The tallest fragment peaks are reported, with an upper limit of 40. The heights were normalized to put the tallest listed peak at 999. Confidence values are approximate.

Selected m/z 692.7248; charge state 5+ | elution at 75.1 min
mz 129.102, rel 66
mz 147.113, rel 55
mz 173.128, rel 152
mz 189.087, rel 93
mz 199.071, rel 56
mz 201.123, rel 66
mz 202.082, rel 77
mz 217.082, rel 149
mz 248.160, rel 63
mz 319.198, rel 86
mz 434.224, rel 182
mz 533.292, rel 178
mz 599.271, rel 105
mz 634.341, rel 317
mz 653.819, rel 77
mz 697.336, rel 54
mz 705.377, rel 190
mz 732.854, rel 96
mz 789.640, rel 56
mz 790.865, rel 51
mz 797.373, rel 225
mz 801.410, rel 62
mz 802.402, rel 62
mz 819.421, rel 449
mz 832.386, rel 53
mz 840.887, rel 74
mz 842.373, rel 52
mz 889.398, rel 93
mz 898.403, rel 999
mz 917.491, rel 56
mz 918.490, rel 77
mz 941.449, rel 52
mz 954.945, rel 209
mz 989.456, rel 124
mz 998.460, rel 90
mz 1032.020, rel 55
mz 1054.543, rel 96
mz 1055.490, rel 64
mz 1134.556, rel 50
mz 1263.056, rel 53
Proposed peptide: DTVANRLFHHDSAESDLSNSEDTVNATVDATK
Certainty: 99%
Chemical formula: C142H223N43O58
Precursor error: +1.6 ppm
Share of listed intensity explained: 93%
Backbone bonds with an ion: 22 of 31
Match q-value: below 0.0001
Precursor neutral mass: 3458.588 Da
Annotated peaks: 147.113 -> y1 +K, 248.160 -> y2 +T, 319.198 -> y3 +A, 434.224 -> y4 +D, 533.292 -> y5 +V, 634.341 -> y6 +T, 705.377 -> y7 +A, 819.421 -> y8 +N, 918.490 -> y9 +V, 1134.556 -> y11 +DT, 217.082 -> b2 +DT, 917.491 -> b8, 1054.543 -> b9 +H, 653.819 -> b11^2 +HD, 697.336 -> b12^2 +S, 732.854 -> b13^2 +A, 797.373 -> b14^2 +E, 840.887 -> b15^2 +S, 898.403 -> b16^2 +D, 599.271 -> b16^3, 954.945 -> b17^2 +L, 998.460 -> b18^2 +S, 1055.490 -> b19^2 +N, 129.102 -> y1-18, 801.410 -> y8-18, 802.402 -> y8-17, 199.071 -> b2-18, 889.398 -> b16-18^2, 989.456 -> b18-18^2, 189.087 -> a2, 173.128 -> int. TV-28, 201.123 -> int. TV, 202.082 -> int. SN

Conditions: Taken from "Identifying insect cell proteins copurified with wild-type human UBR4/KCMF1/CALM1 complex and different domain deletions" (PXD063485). The sample was obtained from Trichoplusia ni. Sample details: strain: High Five cells; material: purified recombinant human UBR4/KCMF1/CALM1 complex with copurified insect proteins; extract: HisTrap affinity and size-exclusion purification. Enzyme used for proteolysis: trypsin. Fragment spectra were generated by HCD and measured on Orbitrap Exploris 480.